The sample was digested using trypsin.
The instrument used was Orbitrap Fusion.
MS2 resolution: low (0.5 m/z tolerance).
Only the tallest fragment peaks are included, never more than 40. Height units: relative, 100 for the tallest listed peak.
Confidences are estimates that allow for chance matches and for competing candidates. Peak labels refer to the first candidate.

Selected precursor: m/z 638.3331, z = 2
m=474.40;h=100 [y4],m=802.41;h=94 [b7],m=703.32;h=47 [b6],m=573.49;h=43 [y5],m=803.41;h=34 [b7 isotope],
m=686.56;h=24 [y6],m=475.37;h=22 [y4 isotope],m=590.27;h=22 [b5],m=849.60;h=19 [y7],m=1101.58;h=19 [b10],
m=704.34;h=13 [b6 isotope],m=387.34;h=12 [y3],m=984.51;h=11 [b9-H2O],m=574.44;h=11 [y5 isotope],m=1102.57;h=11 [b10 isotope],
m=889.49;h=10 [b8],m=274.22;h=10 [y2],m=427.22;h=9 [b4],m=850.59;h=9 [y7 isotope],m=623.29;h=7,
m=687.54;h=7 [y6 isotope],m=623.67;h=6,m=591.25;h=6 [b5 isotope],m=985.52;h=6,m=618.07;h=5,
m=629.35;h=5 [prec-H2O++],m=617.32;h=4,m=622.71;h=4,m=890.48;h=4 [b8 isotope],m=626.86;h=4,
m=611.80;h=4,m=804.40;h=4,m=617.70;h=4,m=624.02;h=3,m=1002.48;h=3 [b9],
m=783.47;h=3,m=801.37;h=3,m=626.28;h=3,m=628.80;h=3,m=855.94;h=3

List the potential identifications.
[-17.0265]-QDAEYLVSLVR (prob. 99%)

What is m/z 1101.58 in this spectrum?
Assignment for m/z 1101.58: b10, i.e. the first 10 residues (QDAEYLVSLV), charge 1+.

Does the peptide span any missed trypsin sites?
The peptide contains none.